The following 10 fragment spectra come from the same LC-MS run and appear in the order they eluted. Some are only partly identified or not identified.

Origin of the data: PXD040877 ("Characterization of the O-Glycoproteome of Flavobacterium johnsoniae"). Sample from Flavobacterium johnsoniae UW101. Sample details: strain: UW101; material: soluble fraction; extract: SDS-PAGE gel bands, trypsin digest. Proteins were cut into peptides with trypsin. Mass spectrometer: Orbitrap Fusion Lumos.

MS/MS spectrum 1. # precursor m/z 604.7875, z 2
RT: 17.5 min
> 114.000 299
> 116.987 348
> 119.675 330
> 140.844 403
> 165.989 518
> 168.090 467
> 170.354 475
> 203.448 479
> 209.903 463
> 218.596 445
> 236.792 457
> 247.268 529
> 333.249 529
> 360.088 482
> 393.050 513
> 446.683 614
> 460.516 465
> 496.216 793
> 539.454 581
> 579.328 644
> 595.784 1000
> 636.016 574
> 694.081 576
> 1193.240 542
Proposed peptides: no confident match

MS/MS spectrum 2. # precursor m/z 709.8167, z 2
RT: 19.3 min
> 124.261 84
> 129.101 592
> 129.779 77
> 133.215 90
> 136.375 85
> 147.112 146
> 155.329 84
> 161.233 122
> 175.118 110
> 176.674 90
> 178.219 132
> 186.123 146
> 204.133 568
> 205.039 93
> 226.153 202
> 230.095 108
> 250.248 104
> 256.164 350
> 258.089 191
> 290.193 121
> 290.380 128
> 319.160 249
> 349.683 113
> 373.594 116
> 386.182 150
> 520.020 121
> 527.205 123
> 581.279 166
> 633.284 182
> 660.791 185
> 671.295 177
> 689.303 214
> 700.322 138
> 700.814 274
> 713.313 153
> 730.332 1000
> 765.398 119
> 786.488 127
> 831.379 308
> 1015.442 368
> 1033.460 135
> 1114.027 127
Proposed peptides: no peptide assigned

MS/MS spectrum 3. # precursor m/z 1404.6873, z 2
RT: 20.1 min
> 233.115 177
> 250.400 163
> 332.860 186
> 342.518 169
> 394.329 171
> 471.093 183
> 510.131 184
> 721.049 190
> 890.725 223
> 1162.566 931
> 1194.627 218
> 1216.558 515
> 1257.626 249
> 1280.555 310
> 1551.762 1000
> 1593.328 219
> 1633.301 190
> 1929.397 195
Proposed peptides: no peptide assigned

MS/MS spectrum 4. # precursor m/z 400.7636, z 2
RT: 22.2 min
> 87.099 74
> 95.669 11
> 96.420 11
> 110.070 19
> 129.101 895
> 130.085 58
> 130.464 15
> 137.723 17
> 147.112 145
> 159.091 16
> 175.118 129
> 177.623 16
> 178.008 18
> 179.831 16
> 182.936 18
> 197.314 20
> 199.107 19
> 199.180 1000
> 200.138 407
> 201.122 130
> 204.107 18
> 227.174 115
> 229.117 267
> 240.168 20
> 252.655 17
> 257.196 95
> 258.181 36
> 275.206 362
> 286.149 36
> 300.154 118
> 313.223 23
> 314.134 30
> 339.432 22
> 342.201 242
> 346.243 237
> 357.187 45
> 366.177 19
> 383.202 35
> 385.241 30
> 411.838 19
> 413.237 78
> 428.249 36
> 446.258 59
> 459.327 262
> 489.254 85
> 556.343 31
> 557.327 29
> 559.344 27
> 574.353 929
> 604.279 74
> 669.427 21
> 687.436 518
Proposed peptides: {"IIDLAKK": "95%"}
Matched intensity: 87% | Taxon: Flavobacterium johnsoniae
Peaks accounted for: 129.101 (y1-18); 130.085 (y1-17); 147.112 (y1); 199.180 (a2); 200.138 (int AK); 201.122 (int ID-28); 227.174 (b2); 229.117 (int ID); 257.196 (y2-18); 258.181 (y2-17); 275.206 (y2); 300.154 (int DLA); 313.223 (int LAK); 342.201 (b3); 346.243 (y3); 413.237 (int IDLA); 428.249 (int DLAK); 459.327 (y4); 556.343 (y5-18); 557.327 (y5-17); 574.353 (y5); 669.427 (y6-18); 687.436 (y6)

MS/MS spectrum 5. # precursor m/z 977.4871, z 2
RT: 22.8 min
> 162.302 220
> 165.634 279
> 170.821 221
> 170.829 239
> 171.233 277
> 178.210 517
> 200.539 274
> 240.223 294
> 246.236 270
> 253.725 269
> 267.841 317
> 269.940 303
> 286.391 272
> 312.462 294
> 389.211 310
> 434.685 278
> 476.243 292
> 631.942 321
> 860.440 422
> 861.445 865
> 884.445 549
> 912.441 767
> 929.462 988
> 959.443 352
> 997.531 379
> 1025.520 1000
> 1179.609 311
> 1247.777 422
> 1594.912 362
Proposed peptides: {"VGLGSHSHHLPNELSGGQK": "90%"}
Matched intensity: 39% | Taxon: Flavobacterium johnsoniae
Peaks accounted for: 389.211 (y4); 476.243 (y5); 884.445 (a9); 912.441 (b9); 929.462 (y9); 997.531 (a10); 1025.520 (b10); 1179.609 (y11)

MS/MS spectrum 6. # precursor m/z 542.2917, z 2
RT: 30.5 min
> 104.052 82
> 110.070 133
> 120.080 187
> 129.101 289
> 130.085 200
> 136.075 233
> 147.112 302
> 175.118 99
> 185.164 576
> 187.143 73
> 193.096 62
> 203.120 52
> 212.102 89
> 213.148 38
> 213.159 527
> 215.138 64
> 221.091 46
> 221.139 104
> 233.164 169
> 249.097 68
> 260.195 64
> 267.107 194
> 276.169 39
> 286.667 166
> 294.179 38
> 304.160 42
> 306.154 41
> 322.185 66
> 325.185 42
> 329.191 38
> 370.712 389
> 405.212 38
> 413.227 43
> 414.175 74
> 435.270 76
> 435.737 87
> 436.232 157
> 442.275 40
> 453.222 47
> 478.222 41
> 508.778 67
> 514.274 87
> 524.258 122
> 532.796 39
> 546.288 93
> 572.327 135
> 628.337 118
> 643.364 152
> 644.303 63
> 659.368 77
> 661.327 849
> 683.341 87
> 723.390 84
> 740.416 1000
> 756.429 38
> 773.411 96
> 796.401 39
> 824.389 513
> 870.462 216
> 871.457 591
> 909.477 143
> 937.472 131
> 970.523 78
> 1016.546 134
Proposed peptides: {"REFLDYIK": "25%"}
Peaks accounted for: 120.080 (imm(F)); 129.101 (y1-18); 130.085 (y1-17); 136.075 (imm(Y)); 147.112 (y1); 260.195 (y2); 644.303 (b5-17); 661.327 (b5); 824.389 (b6); 909.477 (a7); 937.472 (b7)
Another precursor seems to contribute: IVMPAHFLR [z=2] - 175.118 (y1); 213.159 (b2); 435.270 (y3); 572.327 (y4); 643.364 (y5); 740.416 (y6); 871.457 (y7); 970.523 (y8)

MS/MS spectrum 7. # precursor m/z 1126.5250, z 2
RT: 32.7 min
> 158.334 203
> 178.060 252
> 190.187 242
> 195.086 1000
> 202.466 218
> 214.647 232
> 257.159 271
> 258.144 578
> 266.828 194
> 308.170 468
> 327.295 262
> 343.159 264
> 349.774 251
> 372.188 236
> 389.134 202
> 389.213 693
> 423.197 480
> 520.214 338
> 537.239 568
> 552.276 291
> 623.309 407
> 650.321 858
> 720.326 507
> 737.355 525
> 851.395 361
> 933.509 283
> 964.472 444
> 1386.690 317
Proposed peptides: not identified

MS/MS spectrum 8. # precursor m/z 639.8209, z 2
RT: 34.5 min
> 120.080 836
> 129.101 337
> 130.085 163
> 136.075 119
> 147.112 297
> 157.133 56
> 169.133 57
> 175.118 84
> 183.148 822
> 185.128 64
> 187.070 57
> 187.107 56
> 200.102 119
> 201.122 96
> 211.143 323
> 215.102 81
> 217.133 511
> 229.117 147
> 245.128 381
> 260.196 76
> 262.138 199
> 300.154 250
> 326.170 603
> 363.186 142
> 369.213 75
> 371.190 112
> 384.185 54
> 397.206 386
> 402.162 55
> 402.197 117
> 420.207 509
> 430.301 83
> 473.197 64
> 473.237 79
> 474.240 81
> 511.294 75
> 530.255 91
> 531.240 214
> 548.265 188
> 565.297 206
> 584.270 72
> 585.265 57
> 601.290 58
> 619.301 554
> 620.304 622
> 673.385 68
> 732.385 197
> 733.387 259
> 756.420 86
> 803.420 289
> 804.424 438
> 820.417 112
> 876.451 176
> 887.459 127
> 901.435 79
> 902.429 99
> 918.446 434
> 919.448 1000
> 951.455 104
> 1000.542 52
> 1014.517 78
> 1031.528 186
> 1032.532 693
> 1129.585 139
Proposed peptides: {"VDIM[Oxidation]MNEGLLK": "80%", "VDIMM[Oxidation]NEGLLK": "10%"}
The doubt is over which residue is modified.
Taxon: Flavobacterium johnsoniae
Peaks accounted for, taking the likeliest candidate: 129.101 (y1-18); 130.085 (y1-17); 147.112 (y1); 187.107 (a2); 215.102 (b2); 260.196 (y2); 430.301 (y4); 673.385 (y6); 804.424 (y7); 887.459 (y8-64); 951.455 (y8); 1000.542 (y9-64)

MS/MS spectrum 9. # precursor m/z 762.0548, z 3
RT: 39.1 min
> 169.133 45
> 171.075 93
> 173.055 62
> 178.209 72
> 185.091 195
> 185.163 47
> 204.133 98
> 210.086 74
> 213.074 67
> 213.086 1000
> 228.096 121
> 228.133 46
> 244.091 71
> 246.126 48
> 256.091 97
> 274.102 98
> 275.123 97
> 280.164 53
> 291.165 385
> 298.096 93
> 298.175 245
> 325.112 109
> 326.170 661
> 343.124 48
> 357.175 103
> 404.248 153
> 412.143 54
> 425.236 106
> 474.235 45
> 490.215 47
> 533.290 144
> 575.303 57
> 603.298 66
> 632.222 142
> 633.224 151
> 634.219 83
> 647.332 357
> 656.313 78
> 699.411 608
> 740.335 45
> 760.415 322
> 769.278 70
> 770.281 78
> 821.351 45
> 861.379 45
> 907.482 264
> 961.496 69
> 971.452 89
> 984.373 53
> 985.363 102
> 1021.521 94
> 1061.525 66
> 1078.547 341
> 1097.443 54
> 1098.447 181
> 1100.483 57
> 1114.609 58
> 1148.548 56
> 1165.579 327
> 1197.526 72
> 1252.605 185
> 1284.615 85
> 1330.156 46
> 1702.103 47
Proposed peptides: unassigned

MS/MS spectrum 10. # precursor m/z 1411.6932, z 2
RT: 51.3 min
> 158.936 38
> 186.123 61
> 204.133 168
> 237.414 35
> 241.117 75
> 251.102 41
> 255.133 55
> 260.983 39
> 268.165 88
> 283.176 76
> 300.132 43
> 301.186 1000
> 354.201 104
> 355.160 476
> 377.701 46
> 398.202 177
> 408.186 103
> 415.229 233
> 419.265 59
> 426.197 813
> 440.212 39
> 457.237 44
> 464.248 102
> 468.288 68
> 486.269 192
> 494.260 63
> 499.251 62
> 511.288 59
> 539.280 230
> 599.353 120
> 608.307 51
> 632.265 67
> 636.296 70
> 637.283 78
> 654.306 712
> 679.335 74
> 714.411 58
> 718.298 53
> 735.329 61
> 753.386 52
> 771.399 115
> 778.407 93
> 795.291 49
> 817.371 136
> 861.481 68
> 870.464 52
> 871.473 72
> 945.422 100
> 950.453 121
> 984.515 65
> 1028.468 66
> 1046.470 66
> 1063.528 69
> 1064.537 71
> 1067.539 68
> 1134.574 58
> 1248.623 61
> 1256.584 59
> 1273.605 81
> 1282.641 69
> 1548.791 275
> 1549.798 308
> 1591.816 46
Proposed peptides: no peptide assigned